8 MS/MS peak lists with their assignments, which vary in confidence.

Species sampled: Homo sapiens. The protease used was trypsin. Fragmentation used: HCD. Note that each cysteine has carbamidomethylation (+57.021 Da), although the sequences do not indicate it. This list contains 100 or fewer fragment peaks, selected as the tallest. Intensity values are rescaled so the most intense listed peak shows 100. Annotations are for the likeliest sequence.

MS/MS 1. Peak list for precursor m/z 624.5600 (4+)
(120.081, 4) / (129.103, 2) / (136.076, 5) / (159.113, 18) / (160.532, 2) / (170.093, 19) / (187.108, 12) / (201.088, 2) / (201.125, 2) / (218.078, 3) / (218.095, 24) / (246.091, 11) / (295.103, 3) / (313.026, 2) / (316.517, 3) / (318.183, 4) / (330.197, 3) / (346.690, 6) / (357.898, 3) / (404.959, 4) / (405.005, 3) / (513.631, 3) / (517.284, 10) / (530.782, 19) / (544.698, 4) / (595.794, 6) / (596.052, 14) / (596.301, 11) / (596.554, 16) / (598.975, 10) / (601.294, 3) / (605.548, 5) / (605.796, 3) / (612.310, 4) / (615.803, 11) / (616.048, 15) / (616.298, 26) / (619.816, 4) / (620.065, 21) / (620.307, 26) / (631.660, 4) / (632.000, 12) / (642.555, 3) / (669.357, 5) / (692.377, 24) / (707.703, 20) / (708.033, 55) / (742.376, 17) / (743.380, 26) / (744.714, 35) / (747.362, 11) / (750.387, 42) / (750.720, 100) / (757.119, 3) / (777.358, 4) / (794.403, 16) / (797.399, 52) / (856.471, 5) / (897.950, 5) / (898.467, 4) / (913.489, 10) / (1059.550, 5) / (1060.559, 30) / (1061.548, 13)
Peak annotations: y5(2+) at 330.197, y14(2+) at 897.950, y14(3+) at 598.975, y15(3+) at 632.000, y17(2+) at 1061.548, y17(3+) at 708.033, y18(3+) at 750.720, y19(3+) at 794.403, y19(4+) at 596.052, b2 at 246.091, a2 at 218.095, precursor-H2O(4+) at 620.065, precursor-NH3(4+) at 620.307, imm. Y at 136.076, y19(4+) iso1 at 596.301, y19(4+) iso2 at 596.554
Match: NMQDLVEDLKN(deam)KYEDEINKR (confidence 0.65)

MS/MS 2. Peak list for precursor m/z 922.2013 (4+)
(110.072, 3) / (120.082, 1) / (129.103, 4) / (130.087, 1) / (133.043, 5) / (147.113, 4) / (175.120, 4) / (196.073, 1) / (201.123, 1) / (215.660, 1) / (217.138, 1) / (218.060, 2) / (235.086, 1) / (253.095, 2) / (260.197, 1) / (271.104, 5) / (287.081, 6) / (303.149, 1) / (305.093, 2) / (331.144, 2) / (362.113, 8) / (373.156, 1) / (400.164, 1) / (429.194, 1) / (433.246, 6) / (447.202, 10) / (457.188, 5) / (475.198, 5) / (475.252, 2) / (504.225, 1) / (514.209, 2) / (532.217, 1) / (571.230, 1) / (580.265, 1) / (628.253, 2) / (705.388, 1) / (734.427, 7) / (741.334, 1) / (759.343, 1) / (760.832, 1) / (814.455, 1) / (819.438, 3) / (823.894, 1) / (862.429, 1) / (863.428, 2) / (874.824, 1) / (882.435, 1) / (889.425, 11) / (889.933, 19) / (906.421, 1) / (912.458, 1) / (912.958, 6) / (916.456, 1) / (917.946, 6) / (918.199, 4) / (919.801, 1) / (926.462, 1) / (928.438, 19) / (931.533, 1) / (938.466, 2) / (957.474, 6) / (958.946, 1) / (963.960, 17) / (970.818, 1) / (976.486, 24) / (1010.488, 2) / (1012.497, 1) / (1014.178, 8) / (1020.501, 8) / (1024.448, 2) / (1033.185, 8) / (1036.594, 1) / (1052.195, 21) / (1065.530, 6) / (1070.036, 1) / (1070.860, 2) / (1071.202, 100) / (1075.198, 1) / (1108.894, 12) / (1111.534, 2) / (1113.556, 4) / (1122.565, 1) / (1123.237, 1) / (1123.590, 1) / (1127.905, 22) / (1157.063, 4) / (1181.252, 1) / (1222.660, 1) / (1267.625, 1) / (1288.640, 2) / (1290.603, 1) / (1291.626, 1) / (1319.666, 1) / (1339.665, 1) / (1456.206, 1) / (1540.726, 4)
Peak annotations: y1 at 175.120, y7 at 705.388, y9 at 819.438, y13 at 1267.625, y19(2+) at 928.438, y20(2+) at 963.960, y21(2+) at 1020.501, y22(2+) at 1070.036, y23(2+) at 1113.556, y24(2+) at 1157.063, y29(3+) at 938.466, y30(3+) at 957.474, y31(3+) at 976.486, y32(3+) at 1014.178, y33(3+) at 1033.185, y34(3+) at 1052.195, y35(3+) at 1071.202, y36(3+) at 1108.894, y37(3+) at 1127.905, y38(3+) at 1181.252, b3 at 305.093, b4 at 362.113, b5 at 475.198, b6 at 532.217, b9 at 759.343, b19(2+) at 823.894, y11-H2O at 1065.530, b3-H2O at 287.081, b5-H2O at 457.188, b6-H2O at 514.209, b7-H2O at 571.230, b8-H2O at 628.253, b9-H2O at 741.334, a5 at 447.202, a6 at 504.225, precursor-NH3(4+) at 917.946, internal IS at 201.123, internal CG at 218.060, internal CGI at 331.144, imm. C(cam) at 133.043, precursor-NH3(4+) iso1 at 918.199
Match: GSCGIGGGIGGGSSRISSVLAGGSCRAPSTYGGGLSVSSR (confidence 0.99)
Precursor mass error: +1.7 ppm

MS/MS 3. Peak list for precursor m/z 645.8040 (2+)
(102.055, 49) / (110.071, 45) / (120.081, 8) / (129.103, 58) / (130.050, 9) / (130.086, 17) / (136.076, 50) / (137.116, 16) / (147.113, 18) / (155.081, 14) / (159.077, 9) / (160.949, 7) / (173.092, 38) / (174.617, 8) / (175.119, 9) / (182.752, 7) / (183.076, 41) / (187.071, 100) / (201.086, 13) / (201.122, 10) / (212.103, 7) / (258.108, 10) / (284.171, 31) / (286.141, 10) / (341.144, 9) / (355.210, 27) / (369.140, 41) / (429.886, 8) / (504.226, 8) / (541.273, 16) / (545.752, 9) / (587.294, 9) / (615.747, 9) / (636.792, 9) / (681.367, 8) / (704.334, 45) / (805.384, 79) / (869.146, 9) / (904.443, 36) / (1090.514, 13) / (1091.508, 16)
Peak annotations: y1 at 147.113, y2 at 284.171, y3 at 355.210, y5 at 541.273, y6 at 704.334, y7 at 805.384, y8 at 904.443, y10 at 1090.514, b2 at 201.086, b3 at 258.108, y1-H2O at 129.103, y1-NH3 at 130.086, b2-H2O at 183.076, b4-H2O at 369.140, a1 at 102.055, a2 at 173.092, precursor-H2O(2+) at 636.792, internal GE-CO at 159.077, internal GE at 187.071, internal VT at 201.122, internal GEV at 286.141, imm. H at 110.071, imm. Y at 136.076, y10 iso1 at 1091.508
Match: Q(deam)AGEVTYADAHK (confidence 0.99)
Precursor mass error: +3.6 ppm

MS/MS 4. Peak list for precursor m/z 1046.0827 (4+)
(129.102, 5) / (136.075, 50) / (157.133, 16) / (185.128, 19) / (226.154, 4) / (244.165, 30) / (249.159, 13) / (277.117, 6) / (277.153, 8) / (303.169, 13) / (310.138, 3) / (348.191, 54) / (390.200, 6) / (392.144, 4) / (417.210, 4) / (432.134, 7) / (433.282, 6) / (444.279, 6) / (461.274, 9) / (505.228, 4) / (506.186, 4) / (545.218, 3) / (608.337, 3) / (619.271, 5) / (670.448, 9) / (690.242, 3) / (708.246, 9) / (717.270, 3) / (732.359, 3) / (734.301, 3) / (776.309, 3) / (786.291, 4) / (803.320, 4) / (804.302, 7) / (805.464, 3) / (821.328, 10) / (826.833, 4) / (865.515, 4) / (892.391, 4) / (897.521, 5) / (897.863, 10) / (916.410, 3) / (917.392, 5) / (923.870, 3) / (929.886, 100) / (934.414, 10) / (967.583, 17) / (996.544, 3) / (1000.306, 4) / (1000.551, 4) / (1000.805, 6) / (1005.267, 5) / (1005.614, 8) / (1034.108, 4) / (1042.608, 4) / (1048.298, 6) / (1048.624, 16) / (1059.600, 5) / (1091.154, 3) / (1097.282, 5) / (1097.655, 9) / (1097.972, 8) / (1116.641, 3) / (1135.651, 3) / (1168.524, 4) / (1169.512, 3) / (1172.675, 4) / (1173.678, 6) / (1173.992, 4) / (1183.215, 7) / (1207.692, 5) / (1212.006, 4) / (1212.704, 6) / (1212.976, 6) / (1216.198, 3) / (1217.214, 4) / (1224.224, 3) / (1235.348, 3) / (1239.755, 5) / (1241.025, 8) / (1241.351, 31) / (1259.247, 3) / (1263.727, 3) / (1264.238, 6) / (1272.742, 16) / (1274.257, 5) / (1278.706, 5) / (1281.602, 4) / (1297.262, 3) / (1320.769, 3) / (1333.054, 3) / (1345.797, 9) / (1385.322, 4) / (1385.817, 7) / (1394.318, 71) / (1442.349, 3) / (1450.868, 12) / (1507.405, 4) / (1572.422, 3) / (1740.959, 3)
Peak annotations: y2 at 244.165, y4 at 444.279, y6 at 670.448, y18(2+) at 1034.108, y21(2+) at 1183.215, y22(2+) at 1239.755, y22(3+) at 826.833, y23(2+) at 1297.262, y24(2+) at 1345.797, y24(3+) at 897.521, y25(2+) at 1394.318, y25(3+) at 929.886, y26(2+) at 1450.868, y26(3+) at 967.583, y27(2+) at 1507.405, y27(3+) at 1005.267, y28(3+) at 1048.298, y30(3+) at 1135.651, y31(3+) at 1173.678, y32(3+) at 1212.006, y33(3+) at 1241.025, y34(3+) at 1278.706, y35(3+) at 1333.054, b2 at 185.128, b3 at 348.191, b4 at 461.274, b8 at 892.391, b10 at 1168.524, b11 at 1281.602, y1-H2O at 129.102, y2-H2O at 226.154, y9-H2O at 996.544, y25-H2O(2+) at 1385.322, y25-NH3(2+) at 1385.817, y26-NH3(2+) at 1442.349, a2 at 157.133, a4 at 433.282, internal LY-CO at 249.159, internal FE at 277.117, internal LY at 277.153, internal PPD at 310.138, internal FEI at 390.200, internal DFE at 392.144, internal SDND at 432.134, internal DFEI at 505.228, internal NDFE at 506.186, internal PPDIGK at 608.337, imm. Y at 136.075, y24(3+) iso1 at 897.863, y28(3+) iso1 at 1048.624, y33(3+) iso1 at 1241.351
Match: ALYLSDNDFEILPPDIGKLTKLQILSLRDNDLISLPK (confidence 0.99)
Precursor mass error: -0.4 ppm

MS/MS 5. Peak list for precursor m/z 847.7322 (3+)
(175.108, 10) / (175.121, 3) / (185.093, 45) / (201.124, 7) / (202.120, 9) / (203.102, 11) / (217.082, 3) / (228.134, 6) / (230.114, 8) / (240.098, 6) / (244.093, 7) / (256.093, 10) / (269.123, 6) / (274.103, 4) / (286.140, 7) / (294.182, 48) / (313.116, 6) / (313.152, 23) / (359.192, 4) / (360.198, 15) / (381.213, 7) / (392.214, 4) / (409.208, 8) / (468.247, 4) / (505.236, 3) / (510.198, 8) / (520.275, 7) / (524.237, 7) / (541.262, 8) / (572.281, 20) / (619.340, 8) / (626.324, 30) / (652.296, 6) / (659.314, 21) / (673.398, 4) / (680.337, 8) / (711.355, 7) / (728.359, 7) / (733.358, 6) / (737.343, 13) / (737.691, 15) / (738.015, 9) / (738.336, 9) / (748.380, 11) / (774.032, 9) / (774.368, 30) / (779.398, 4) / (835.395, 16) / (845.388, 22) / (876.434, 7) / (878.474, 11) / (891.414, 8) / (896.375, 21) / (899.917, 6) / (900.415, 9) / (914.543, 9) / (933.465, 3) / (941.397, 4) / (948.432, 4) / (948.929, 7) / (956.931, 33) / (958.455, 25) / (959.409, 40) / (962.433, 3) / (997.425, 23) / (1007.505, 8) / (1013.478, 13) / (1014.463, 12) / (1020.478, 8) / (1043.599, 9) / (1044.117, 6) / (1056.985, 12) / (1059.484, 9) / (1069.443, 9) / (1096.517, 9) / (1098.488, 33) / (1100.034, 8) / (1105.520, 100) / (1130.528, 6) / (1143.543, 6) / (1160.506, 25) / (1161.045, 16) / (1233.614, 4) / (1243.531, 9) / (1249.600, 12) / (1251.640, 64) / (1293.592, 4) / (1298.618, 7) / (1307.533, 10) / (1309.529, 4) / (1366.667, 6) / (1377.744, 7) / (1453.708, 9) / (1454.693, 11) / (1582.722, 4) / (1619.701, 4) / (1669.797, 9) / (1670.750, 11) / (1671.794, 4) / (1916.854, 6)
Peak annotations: y2 at 294.182, y3 at 409.208, y4 at 524.237, y5 at 680.337, y6 at 779.398, y7 at 878.474, y8 at 1007.505, y10 at 1251.640, y10(2+) at 626.324, y11 at 1366.667, y12 at 1453.708, y13 at 1582.722, y14 at 1669.797, y14(2+) at 835.395, y15(2+) at 899.917, y16(2+) at 956.931, y17(2+) at 1013.478, y18(2+) at 1056.985, y19(2+) at 1105.520, y19(3+) at 737.343, b2 at 203.102, b9 at 958.455, y10-H2O at 1233.614, y15-NH3(2+) at 891.414, y16-NH3(2+) at 948.432, y19-H2O(2+) at 1096.517, y20-NH3(2+) at 1161.045, b2-H2O at 185.093, b3-H2O at 313.152, a2 at 175.108, internal SI at 201.124, internal TQ-CO at 202.120, internal ES at 217.082, internal IN at 228.134, internal TQ at 230.114, internal NE at 244.093, internal PSINE at 541.262, y15(2+) iso1 at 900.415, y16-NH3(2+) iso1 at 948.929
Match: TTQPSINESESDPFEVVRDDFK at M+1 (confidence 0.90)

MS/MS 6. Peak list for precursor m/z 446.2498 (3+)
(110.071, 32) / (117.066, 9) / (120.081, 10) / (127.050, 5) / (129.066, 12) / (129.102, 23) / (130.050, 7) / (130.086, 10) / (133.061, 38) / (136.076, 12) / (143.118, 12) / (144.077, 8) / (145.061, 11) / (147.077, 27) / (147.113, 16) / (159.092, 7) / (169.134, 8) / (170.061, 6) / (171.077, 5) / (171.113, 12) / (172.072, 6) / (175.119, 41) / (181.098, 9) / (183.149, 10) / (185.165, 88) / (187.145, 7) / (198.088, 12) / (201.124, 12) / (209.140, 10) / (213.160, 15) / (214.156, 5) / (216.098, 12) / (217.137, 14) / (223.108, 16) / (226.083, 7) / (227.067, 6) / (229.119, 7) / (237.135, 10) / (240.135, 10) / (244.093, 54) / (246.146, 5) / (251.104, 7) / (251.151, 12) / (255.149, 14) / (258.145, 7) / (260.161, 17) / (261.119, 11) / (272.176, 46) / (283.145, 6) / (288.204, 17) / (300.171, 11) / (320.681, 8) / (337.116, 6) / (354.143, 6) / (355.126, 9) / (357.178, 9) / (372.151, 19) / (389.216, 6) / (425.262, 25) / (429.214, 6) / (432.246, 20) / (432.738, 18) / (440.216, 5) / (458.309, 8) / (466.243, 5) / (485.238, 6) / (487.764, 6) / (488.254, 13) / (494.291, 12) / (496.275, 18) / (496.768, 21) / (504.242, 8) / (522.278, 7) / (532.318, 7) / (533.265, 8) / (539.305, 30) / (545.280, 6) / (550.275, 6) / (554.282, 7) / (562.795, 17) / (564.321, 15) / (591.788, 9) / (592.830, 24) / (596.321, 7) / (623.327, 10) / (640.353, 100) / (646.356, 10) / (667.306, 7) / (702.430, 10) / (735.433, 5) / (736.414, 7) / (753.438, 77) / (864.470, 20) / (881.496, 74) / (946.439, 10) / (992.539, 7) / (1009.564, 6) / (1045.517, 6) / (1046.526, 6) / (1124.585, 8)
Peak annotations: y1 at 175.119, y2 at 288.204, y3 at 425.262, y4 at 539.305, y5 at 640.353, y5(2+) at 320.681, y6 at 753.438, y7 at 881.496, y8 at 1009.564, y9 at 1124.585, y9(2+) at 562.795, b2 at 213.160, y4-NH3 at 522.278, y5-NH3 at 623.327, y6-H2O at 735.433, y6-NH3 at 736.414, y7-NH3 at 864.470, y7-H2O(2+) at 432.246, y7-NH3(2+) at 432.738, y8-H2O(2+) at 496.275, y8-NH3(2+) at 496.768, y9-NH3(2+) at 554.282, a2 at 185.165, internal TN-H2O at 198.088, internal LN(deam)-CO at 201.124, internal TN at 216.098, internal LN(deam) at 229.119, internal N(deam)Q at 244.093, internal HI at 251.151, internal LN(deam)Q at 357.178, internal N(deam)QQ at 372.151, internal LTNH at 466.243, internal LN(deam)QQ at 485.238, imm. H at 110.071
Match: VLN(deam)QQLTNHIR (confidence 0.85); alternatively VLNQ(deam)QLTNHIR (confidence 0.15)
Precursor mass error: +1.2 ppm

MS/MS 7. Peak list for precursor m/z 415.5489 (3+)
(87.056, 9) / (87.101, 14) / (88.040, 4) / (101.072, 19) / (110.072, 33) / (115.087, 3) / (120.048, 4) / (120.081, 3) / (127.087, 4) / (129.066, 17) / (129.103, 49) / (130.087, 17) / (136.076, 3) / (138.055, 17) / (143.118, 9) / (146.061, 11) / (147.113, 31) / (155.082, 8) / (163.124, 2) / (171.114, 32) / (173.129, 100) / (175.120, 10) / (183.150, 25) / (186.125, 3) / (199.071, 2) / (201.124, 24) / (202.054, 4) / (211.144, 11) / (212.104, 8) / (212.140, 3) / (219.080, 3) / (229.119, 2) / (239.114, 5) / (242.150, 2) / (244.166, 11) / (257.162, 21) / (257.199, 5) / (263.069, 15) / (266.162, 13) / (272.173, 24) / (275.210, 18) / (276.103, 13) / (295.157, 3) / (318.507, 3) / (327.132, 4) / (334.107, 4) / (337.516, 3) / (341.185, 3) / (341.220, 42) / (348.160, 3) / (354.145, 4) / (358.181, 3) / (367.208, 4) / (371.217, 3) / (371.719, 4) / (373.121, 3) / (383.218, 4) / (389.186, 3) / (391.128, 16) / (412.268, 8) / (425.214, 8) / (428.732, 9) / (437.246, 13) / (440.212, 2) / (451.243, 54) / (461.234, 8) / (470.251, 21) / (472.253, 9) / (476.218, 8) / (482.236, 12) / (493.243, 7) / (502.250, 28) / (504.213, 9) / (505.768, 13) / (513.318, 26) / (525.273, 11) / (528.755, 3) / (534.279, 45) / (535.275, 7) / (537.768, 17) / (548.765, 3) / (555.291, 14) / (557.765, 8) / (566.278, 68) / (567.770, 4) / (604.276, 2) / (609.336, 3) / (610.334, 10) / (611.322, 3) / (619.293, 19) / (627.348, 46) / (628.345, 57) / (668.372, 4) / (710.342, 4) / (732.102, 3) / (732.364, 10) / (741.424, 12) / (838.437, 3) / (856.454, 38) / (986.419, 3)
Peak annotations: y1 at 147.113, y2 at 275.210, y3 at 412.268, y4 at 513.318, y4(2+) at 257.162, y5 at 628.345, y6 at 741.424, y6(2+) at 371.217, y7 at 856.454, y7(2+) at 428.732, y8(2+) at 502.250, y9(2+) at 537.768, y10(2+) at 566.278, b2 at 171.114, b3 at 242.150, b4 at 389.186, b5 at 504.213, y1-H2O at 129.103, y1-NH3 at 130.087, y2-H2O at 257.199, y5-H2O at 610.334, y5-NH3 at 611.322, y7-H2O at 838.437, y8-CH4SO(2+) at 470.251, y8-H2O(2+) at 493.243, y9-CH4SO(2+) at 505.768, y9-H2O(2+) at 528.755, y10-CH4SO(2+) at 534.279, y10-NH3(2+) at 557.765, b5-CH4SO at 440.212, a2 at 143.118, a5 at 476.218, internal GAM(ox) at 276.103, internal AM(ox)D at 334.107, internal THK at 367.208, internal GAM(ox)D at 391.128, internal DTHK at 482.236, imm. D at 88.040, imm. H at 110.072
Match: LGAM(ox)DIDTHKK (confidence 0.99)
Precursor mass error: +1.4 ppm

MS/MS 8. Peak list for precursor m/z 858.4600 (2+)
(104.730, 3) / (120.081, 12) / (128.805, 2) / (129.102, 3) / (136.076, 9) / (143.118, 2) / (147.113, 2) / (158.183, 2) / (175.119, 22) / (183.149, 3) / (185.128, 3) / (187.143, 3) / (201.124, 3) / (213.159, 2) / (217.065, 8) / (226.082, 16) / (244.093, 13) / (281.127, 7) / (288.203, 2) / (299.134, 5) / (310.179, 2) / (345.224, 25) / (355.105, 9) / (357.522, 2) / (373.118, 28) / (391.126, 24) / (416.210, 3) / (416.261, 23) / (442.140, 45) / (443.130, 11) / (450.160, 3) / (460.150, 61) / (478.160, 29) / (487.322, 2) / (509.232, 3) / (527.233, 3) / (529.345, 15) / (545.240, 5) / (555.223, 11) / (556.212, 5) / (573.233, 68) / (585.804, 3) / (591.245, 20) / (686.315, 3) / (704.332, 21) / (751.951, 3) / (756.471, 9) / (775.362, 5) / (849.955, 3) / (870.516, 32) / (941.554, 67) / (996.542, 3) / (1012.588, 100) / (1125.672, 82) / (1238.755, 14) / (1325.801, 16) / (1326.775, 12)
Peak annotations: y1 at 175.119, y2 at 288.203, y3 at 345.224, y4 at 416.261, y5 at 529.345, y7 at 756.471, y8 at 870.516, y9 at 941.554, y10 at 1012.588, y11 at 1125.672, y12 at 1238.755, y13 at 1325.801, b3 at 391.126, b4 at 478.160, b5 at 591.245, b6 at 704.332, b7 at 775.362, b3-H2O at 373.118, b4-H2O at 460.150, b5-H2O at 573.233, b6-H2O at 686.315, precursor-NH3(2+) at 849.955, internal LA at 185.128, internal SL at 201.124
Match: (carb)-N(deam)TMSLLAANNLLAGLR (confidence 0.99)
Precursor mass error: +1.1 ppm